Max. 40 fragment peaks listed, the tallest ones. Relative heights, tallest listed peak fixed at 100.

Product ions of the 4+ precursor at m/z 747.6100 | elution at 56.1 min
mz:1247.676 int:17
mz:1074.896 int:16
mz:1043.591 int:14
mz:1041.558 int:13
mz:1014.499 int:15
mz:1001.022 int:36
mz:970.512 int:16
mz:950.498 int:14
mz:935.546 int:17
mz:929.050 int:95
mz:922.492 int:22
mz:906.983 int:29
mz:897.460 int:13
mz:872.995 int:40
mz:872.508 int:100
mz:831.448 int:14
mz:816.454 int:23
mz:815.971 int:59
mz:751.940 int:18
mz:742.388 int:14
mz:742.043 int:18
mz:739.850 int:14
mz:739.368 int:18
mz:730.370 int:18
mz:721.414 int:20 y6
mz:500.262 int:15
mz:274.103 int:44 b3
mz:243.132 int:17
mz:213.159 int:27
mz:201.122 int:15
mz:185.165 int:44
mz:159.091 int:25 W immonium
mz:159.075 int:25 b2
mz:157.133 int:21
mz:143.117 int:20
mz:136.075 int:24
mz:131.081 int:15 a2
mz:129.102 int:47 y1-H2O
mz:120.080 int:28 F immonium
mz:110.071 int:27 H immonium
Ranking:
1) ASDGDTHLGGDDWDNAIINWIIGEFKK (tentative)
Precursor neutral mass: 2986.411 Da

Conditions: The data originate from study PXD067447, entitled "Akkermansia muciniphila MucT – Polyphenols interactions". Taxon: Akkermansia muciniphila ATCC BAA-835. Conditions of this sample: strain: MucT (ATCC BAA-835); material: cells; medium: basal medium; treatment: vehicle control; time: 21 h. Protein cleavage by trypsin. Instrument used: Orbitrap Exploris 480. Fragmentation used: HCD.